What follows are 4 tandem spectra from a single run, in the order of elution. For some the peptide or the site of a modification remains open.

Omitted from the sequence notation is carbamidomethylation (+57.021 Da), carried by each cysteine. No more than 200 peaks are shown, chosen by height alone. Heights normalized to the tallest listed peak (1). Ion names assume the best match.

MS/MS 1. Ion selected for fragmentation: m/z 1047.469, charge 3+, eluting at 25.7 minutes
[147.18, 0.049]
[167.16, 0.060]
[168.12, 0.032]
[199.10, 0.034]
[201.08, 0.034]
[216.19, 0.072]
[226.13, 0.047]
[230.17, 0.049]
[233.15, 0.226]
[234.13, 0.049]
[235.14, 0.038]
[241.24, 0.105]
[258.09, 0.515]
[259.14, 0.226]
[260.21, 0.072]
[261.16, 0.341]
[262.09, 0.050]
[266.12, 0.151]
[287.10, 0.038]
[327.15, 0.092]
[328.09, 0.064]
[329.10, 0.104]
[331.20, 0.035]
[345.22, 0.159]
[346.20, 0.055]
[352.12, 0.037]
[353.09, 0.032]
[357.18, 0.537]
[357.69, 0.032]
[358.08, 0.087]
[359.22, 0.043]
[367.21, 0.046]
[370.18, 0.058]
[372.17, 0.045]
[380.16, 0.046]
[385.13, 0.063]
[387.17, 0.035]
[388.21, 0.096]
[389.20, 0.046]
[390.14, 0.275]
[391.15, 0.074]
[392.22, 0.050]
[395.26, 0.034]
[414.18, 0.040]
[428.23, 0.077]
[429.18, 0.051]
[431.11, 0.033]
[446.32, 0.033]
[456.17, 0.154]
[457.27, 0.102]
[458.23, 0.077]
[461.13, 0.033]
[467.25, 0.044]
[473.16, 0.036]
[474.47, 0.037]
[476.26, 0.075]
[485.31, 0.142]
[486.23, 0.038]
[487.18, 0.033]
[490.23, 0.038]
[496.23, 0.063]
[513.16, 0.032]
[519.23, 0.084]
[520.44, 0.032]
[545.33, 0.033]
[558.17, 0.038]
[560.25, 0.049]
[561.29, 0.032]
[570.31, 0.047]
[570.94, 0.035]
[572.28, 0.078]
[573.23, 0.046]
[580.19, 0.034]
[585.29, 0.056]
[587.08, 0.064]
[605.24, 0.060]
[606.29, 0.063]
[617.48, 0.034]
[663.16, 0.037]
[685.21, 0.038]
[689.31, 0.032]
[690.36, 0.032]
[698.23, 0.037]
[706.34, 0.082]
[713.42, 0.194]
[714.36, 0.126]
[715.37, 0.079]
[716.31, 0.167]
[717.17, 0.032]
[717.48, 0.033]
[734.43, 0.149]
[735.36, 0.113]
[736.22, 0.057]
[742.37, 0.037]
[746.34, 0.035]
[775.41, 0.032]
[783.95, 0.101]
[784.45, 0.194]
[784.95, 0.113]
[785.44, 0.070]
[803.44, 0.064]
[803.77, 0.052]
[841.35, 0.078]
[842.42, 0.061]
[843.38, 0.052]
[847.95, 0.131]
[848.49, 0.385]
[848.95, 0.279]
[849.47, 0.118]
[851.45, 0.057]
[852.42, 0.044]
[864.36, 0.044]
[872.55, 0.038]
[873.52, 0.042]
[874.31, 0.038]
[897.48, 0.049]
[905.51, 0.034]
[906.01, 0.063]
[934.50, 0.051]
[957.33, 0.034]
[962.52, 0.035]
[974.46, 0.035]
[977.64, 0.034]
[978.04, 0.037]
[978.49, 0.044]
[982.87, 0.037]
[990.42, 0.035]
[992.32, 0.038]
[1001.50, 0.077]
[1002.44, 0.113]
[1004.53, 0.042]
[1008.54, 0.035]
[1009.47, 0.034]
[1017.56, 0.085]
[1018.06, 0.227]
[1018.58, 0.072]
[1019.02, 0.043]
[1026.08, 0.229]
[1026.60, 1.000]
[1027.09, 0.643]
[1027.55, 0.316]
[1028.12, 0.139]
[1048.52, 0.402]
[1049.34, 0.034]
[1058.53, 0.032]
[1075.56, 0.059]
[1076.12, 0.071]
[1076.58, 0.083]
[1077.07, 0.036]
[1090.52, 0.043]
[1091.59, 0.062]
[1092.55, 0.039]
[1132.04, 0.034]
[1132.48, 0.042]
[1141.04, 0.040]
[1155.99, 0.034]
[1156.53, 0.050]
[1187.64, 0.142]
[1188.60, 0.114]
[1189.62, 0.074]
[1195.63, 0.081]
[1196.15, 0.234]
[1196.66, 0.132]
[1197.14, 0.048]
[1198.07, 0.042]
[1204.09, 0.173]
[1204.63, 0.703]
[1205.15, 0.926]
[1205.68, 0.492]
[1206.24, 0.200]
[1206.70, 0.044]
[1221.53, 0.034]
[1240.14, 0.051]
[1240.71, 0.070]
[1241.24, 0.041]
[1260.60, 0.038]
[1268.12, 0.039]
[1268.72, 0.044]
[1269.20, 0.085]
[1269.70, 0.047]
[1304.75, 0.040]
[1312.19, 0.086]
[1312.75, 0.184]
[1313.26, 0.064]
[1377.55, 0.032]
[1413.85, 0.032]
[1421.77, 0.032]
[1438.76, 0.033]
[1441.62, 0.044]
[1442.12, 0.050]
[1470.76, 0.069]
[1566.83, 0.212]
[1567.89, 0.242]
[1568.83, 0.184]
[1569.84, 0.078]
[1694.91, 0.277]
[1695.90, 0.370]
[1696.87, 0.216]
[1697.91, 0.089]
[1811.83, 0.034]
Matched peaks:
- y1, 147.18
- a2, 233.15
- b2, 261.16
- b3 or y3, 390.14
- b4, 519.23
- b5, 606.29
- a7, 706.34
- y6 or b7-H2O, 716.31
- b7, 734.43
- y14^2, 783.95
- y16^2, 847.95
- y7, 872.55
- y17^2, 905.51
- y8, 1001.50
- y20^2, 1026.08
- y21^2, 1075.56
- b10, 1090.52
- y10, 1187.64
- y10+i, 1188.60
- y23^2 or b24-H2O^2, 1204.09
- y25^2, 1268.12
- y14, 1566.83
- y14+i, 1567.89
- y16, 1694.91
Top candidate: MEEESGAPCVPSGN(deam)GAPGPKGEERPTQNEK
Confidence in the match: moderate
Lower-ranked matches: MEEESGAPCVPSGNGAPGPKGEERPTQN(deam)EK (very weak)
Same sequence; the site is what is uncertain.
Precursor neutral mass: 3139.385 Da

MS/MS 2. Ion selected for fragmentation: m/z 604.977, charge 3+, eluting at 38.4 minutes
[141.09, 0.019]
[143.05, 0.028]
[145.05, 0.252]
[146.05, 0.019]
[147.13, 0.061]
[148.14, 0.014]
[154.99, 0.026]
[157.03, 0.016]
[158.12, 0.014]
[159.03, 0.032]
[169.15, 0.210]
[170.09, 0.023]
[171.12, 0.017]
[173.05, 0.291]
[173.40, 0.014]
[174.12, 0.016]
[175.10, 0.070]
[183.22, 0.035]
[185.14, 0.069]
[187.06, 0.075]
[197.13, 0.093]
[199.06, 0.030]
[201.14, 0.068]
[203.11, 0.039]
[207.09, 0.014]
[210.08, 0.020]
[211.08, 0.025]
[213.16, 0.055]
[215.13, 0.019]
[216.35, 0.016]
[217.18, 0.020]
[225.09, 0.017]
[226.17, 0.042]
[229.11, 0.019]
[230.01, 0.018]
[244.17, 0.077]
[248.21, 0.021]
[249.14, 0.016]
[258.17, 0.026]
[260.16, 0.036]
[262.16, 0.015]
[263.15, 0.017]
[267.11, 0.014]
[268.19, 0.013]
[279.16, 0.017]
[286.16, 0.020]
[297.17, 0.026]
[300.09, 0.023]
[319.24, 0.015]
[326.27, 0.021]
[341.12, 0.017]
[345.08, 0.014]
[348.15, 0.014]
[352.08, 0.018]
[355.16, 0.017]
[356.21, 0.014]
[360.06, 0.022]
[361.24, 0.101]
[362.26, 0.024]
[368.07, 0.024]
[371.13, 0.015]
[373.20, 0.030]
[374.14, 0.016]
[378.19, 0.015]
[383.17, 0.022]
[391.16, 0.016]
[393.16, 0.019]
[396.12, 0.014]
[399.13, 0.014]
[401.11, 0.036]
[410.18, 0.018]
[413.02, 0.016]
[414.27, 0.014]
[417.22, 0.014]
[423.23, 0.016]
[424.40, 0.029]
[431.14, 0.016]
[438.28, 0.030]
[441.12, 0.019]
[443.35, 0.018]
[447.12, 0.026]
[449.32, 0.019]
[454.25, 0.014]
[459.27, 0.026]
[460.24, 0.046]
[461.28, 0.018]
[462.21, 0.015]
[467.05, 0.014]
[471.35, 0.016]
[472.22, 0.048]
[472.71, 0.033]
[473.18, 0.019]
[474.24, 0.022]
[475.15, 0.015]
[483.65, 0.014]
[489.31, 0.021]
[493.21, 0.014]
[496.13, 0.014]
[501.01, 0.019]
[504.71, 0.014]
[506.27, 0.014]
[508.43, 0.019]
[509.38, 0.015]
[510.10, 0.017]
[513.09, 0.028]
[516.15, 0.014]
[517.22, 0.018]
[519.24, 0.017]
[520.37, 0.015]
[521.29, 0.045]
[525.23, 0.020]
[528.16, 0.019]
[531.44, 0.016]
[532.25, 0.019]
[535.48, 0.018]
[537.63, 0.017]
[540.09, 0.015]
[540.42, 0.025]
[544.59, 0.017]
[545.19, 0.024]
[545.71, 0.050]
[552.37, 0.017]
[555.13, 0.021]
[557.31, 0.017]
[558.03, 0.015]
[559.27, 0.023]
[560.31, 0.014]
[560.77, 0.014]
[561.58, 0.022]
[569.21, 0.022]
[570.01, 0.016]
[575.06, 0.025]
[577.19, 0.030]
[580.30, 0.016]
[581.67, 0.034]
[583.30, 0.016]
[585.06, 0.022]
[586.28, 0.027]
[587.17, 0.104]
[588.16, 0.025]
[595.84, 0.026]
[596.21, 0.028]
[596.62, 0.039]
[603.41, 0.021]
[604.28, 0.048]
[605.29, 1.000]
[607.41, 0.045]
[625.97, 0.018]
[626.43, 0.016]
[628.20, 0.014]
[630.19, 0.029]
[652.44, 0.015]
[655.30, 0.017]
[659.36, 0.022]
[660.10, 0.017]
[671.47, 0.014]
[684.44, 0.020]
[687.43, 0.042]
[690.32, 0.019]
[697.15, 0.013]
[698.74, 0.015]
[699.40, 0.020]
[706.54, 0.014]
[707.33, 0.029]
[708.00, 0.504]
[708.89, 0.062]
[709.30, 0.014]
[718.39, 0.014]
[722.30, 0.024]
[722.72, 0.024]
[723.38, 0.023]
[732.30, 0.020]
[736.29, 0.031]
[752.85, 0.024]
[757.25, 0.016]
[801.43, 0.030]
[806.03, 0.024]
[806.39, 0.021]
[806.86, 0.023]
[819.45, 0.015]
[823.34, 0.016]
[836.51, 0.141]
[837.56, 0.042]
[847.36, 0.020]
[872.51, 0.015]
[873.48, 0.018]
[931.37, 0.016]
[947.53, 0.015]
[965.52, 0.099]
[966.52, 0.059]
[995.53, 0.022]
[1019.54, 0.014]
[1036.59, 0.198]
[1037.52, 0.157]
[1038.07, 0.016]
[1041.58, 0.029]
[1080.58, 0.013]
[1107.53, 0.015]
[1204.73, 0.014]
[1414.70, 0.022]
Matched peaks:
- y1, 147.13
- a2, 175.10
- b2-H2O, 185.14
- b2, 203.11
- y2, 248.21
- b3, 300.09
- y3, 361.24
- y3+i, 362.26
- b4, 399.13
- y13^3, 472.22
- y5, 519.24
- b10^2, 521.29
- y10^2, 545.71
- y13^2, 708.00
- y13, 1414.70
Top candidate: MAPVPLDDSN(deam)RPASLTK
Confidence in the match: strong
PTMs: deamidation on N10 | Organism: Mus musculus | Precursor neutral mass: 1811.909 Da

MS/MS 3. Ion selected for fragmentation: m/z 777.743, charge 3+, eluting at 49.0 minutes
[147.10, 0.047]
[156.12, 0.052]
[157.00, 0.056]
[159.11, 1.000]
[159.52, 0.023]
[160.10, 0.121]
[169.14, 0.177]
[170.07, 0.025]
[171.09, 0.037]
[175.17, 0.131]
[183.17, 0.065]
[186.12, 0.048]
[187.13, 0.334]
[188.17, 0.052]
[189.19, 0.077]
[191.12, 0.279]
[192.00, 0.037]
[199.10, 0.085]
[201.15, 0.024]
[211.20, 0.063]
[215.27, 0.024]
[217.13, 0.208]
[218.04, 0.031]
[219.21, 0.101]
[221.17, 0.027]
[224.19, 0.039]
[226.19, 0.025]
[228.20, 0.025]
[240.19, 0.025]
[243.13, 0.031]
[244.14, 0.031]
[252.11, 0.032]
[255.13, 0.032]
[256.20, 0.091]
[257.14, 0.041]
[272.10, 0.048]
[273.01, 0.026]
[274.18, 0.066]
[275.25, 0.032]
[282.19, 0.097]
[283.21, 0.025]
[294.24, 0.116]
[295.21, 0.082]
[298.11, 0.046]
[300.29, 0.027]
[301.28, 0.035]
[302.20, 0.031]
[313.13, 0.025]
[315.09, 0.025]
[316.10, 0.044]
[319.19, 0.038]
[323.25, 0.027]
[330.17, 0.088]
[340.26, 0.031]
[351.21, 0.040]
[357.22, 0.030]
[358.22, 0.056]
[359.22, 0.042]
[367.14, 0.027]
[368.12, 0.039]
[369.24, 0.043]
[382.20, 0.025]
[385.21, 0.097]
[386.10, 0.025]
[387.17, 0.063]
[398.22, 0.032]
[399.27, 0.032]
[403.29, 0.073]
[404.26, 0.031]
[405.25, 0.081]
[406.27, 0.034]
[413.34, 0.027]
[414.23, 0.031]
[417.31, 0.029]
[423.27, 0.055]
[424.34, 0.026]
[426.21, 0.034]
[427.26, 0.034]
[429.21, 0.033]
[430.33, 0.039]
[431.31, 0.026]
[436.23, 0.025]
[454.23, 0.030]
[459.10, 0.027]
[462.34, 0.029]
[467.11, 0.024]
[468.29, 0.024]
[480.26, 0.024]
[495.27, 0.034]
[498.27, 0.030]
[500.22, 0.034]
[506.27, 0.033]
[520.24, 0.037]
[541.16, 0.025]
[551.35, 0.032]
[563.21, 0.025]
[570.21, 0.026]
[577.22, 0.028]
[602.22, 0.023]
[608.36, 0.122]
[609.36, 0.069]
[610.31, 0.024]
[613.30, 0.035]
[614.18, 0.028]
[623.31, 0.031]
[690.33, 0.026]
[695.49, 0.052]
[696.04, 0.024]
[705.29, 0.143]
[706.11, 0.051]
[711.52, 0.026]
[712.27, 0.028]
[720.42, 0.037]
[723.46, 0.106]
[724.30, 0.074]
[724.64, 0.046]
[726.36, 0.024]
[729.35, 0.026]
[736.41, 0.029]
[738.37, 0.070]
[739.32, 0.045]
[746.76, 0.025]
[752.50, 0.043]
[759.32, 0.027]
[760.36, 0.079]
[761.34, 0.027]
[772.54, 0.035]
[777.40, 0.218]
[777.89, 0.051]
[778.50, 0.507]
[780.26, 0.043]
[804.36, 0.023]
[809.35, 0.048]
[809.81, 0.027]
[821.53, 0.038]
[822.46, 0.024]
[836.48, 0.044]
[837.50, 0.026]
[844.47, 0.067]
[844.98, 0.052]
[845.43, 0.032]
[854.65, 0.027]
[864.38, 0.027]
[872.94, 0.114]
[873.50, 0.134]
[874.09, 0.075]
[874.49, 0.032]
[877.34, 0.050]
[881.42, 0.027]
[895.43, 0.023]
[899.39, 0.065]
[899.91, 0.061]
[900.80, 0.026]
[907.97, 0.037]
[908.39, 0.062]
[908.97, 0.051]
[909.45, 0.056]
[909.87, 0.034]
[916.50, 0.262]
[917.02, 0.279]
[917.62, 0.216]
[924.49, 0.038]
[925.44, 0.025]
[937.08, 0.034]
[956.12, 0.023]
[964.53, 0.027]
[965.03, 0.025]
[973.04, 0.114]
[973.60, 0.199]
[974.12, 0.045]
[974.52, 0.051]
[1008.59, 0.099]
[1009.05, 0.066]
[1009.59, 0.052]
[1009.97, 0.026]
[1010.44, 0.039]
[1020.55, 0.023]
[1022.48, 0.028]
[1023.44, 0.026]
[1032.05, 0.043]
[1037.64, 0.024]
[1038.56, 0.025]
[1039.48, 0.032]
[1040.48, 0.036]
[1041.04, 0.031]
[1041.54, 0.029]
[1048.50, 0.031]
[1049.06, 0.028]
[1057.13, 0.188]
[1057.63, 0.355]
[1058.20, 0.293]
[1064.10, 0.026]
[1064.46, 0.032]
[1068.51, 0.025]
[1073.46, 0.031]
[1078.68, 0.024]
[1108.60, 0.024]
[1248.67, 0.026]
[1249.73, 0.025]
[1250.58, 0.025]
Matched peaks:
- y1, 175.17
- a2, 191.12
- b2, 219.21
- b6^2, 294.24
- b3, 316.10
- b4, 387.17
- b5, 500.22
- y20^3, 705.29
- y16^2, 872.94
- y17^2, 916.50
- y18^2, 973.04
- y19^2, 1008.59
- y20^2, 1057.13
Top candidate: M(ox)APALSGANLTSPR(me2)VPLSAYDR
Confidence in the match: moderate
Precursor neutral mass: 2330.207 Da

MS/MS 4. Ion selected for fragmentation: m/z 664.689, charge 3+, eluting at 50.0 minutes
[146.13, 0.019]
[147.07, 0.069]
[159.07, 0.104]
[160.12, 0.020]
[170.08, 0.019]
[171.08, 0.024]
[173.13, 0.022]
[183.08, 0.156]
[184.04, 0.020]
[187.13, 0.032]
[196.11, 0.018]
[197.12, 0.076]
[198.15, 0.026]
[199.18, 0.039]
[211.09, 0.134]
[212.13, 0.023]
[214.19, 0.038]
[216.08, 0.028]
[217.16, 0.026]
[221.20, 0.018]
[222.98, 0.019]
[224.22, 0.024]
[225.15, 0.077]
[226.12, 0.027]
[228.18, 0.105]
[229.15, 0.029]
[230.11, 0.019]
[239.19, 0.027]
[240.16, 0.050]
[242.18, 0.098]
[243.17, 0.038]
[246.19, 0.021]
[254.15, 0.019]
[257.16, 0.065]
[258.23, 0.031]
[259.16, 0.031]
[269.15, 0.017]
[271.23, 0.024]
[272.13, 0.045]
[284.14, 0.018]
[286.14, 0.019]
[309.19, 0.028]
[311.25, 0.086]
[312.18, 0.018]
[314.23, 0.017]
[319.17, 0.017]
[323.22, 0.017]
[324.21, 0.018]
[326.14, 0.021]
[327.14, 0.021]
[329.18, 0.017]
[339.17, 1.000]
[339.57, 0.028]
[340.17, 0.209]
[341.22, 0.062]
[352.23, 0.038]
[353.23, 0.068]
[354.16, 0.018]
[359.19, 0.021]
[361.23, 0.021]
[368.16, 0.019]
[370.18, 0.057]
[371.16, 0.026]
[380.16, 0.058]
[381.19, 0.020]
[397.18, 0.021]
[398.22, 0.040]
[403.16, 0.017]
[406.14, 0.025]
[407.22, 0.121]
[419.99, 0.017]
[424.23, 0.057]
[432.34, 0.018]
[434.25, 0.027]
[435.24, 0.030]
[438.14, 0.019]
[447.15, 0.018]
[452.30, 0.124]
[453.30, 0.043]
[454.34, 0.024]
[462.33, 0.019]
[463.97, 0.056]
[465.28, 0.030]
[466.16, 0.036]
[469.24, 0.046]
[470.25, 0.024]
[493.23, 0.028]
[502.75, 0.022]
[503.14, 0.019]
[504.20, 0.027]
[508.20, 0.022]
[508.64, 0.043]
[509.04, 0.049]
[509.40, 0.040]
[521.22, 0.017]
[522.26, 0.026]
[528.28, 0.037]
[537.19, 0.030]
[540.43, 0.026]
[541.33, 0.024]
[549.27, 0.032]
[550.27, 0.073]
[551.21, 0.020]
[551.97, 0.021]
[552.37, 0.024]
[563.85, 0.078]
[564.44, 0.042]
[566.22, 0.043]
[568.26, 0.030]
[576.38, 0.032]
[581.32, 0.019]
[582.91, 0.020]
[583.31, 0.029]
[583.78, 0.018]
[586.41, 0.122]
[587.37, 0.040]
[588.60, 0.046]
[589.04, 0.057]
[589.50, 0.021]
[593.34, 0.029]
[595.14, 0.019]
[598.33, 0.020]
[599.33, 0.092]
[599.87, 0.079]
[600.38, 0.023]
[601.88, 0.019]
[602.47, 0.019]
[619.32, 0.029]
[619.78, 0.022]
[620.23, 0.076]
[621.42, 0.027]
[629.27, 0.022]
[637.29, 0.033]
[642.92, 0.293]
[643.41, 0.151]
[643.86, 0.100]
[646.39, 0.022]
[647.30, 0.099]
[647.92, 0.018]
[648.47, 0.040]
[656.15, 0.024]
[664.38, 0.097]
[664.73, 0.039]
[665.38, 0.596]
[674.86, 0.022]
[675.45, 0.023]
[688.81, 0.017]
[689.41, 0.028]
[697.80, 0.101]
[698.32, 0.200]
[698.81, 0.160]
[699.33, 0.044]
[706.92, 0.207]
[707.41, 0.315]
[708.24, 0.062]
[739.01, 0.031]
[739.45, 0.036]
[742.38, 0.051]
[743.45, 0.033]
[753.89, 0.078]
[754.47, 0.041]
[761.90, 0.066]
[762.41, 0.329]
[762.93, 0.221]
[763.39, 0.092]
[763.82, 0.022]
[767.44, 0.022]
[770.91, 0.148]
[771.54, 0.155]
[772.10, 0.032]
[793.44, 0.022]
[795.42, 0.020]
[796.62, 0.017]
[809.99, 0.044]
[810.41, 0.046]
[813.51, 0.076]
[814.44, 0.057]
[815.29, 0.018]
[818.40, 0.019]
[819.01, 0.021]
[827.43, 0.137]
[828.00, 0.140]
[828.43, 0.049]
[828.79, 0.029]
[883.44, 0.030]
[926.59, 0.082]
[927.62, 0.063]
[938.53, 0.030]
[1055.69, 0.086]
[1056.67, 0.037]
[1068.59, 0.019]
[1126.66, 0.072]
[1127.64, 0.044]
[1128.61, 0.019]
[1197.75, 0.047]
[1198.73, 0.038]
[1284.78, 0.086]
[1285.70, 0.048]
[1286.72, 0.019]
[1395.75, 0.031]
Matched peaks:
- y1, 147.07
- b2-NH3, 211.09
- b2, 228.18
- b3-NH3, 339.17
- b4-NH3, 452.30
- b4-NH3+i, 453.30
- b4, 469.24
- y11^2, 599.33
- y12-NH3^2 or y12-H2O^2, 647.30
- y14^2, 762.41
Top candidate: QVKLVNIRNDDIADGN(-nh3)PK
Confidence in the match: moderate
Precursor neutral mass: 1991.045 Da

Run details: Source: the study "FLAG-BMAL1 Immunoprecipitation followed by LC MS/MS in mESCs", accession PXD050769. The biological source of the sample is Mus musculus. Conditions of this sample: strain: embryonic stem cells; material: nuclear extract; genotype: FLAG-BMAL1 expressing; treatment: anti-FLAG immunoprecipitation; extract: anti-FLAG pull-down, on-bead tryptic digest. Protein cleavage by trypsin. Setup: LTQ Orbitrap, HCD. Fragment tolerance: 0.5 m/z.